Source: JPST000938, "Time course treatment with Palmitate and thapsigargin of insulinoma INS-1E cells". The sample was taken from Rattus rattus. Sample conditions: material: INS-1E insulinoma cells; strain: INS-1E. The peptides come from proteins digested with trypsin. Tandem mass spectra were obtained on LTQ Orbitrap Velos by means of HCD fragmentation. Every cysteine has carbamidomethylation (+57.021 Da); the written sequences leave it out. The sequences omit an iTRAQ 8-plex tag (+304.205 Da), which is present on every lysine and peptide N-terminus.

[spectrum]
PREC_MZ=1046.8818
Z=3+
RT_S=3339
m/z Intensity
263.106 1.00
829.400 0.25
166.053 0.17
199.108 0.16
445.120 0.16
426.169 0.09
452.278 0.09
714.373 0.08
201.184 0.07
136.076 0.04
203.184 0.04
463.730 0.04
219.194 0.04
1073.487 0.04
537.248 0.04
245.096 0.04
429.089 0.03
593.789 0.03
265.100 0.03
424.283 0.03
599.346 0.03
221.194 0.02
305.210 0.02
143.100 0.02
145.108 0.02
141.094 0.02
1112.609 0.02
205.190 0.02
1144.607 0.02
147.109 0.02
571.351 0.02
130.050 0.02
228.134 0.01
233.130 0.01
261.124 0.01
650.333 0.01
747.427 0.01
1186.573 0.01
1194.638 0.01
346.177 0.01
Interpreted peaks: y_1 +M[Oxidation] 166.053 | y_2 +P 263.106 | y_3 +Y 426.169 | b_1 +F 452.278 | b_2 +F 599.346 | b_3 +D 714.373 | b_4 +D 829.400 | b_6 +PM[Oxidation] 1073.487 | b_7 +L 1186.573 | b_14(2+) 1144.607 | y_2-CH4SO 199.108 | y_2-H2O 245.096 | a_1 424.283 | a_2 571.351 | internal LN 228.134 | internal M[Oxidation]L-CO 233.130 | internal M[Oxidation]L 261.124 | internal AKQD 747.427 | immonium Y 136.076 | tag ion 305.210
Candidate: FFDDPM[Oxidation]LLELAKQDVVLNYPM[Oxidation] (0.99)
PTMs: oxidation on M6 and oxidation on M21
Chemical formula: C130[13C]14H224N30[15N]2O41S2
Theoretical neutral mass: 3137.6279 Da
Precursor error: -1.4 ppm
Share of listed intensity explained: 76%
Bond coverage: 10 of 20
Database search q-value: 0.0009
Protein match: 116 kDa U5 small nuclear ribonucleoprotein component (Eftud2, F1LM66)
Location: 949-969
Observed mass: 3137.624 Da
Order not shown by the fragments: P5-M6, L8-D14, V15-N18